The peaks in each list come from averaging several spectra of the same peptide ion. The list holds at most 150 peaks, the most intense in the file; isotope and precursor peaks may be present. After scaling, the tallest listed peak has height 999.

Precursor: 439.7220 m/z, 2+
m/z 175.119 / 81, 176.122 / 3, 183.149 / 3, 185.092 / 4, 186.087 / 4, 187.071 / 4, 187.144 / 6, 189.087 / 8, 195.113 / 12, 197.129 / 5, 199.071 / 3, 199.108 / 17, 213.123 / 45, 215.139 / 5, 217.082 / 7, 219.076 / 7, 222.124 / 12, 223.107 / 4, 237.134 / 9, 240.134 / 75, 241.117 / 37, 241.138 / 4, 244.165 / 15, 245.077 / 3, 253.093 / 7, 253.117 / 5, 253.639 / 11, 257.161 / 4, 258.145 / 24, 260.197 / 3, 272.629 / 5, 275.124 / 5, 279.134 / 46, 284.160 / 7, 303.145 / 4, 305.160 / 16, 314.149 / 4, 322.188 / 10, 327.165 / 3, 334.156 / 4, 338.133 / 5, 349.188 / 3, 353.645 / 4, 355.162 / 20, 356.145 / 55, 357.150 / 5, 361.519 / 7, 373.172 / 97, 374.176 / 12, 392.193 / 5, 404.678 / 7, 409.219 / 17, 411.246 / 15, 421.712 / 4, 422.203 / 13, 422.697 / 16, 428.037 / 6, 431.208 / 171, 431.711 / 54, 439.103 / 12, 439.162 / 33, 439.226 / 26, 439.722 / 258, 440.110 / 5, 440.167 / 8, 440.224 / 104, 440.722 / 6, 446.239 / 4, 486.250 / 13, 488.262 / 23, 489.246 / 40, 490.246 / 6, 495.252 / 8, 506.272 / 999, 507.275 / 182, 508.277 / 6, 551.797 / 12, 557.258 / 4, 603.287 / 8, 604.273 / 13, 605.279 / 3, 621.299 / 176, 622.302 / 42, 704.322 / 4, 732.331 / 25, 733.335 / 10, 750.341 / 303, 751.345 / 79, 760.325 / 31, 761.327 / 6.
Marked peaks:
175.119	y1
322.188	y2
409.219	y3
506.272	y4
253.639	y4++
621.299	y5
750.341	y6
258.145	b2
373.172	b3
557.258	b5
279.134	b5++
704.322	b6
305.160	y2-NH3
392.193	y3-NH3
488.262	y4-H2O
489.246	y4-NH3
603.287	y5-H2O
604.273	y5-NH3
732.331	y6-H2O
240.134	b2-H2O
241.117	b2-NH3
355.162	b3-H2O
356.145	b3-NH3
431.208	precursor-NH3++
439.722	precursor++
185.092	internal PS
217.082	internal ED-CO
245.077	internal ED
176.122	y1 M+1
241.138	b2-H2O M+1
357.150	b3-NH3 M+1
374.176	b3 M+1
431.711	precursor-NH3++ M+1
440.224	precursor++ M+1
440.722	precursor++ M+2
490.246	y4-NH3 M+1
507.275	y4 M+1
508.277	y4 M+2
605.279	y5-NH3 M+1
622.302	y5 M+1
733.335	y6-H2O M+1
751.345	y6 M+1
Candidate peptides:
- KEDPSFR	99%
Monoisotopic mass: 877.4294 Da
Share of listed intensity explained: 87%
Source protein: Elongation factor G (fusA, P0A6M8)
Position in protein: 440-446
Order not shown by the fragments: none

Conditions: The sample was obtained from Escherichia coli. Dissociation method: HCD.